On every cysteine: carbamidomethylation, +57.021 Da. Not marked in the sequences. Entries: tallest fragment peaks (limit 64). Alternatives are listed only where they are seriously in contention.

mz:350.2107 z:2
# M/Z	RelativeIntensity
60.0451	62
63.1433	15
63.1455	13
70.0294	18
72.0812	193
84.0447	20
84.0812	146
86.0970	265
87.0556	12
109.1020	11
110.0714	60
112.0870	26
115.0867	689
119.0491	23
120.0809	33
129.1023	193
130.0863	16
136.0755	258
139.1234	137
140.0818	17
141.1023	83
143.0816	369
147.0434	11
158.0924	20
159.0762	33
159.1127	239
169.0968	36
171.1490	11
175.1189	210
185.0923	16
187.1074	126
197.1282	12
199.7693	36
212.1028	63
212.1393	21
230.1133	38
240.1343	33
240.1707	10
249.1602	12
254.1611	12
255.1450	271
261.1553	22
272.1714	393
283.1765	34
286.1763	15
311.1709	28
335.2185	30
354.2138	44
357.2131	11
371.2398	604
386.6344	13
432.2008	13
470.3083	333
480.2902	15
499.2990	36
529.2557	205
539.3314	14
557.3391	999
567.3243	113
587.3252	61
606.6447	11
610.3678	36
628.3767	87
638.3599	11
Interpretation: AASVVPR
Confidence in the match: secure, 99%
Molecular formula: C30H54N10O9
Theoretical neutral mass: 698.4075 Da
Precursor error: -1.0 ppm
Matched intensity: 71%
Bonds covered: 6 of 6
Observed mass: 698.407 Da
Stretches of unproven order: none
Peak annotations: 60.05 immonium S; 72.08 immonium V; 112.09 immonium R-NH3; 115.09 a2; 143.08 b2; 158.09 y1-NH3; 159.08 internal-AS; 159.11 internal-SV-CO; 169.10 internal-SV-H2O; 175.12 y1; 187.11 internal-SV; 197.13 internal-VP; 212.10 b3-H2O; 230.11 b3; 254.16 y2-H2O; 255.15 y2-NH3; 272.17 y2; 286.18 internal-SVV; 311.17 b4-H2O; 354.21 y3-NH3; 357.21 internal-ASVV; 371.24 y3; 470.31 y4; 539.33 y5-H2O; 557.34 y5; 610.37 y6-H2O; 628.38 y6

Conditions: Species: Schistosoma mansoni. Sample conditions: material: esophageal fragment; time: adult, 45 days after mouse infection. Proteins were digested with trypsin.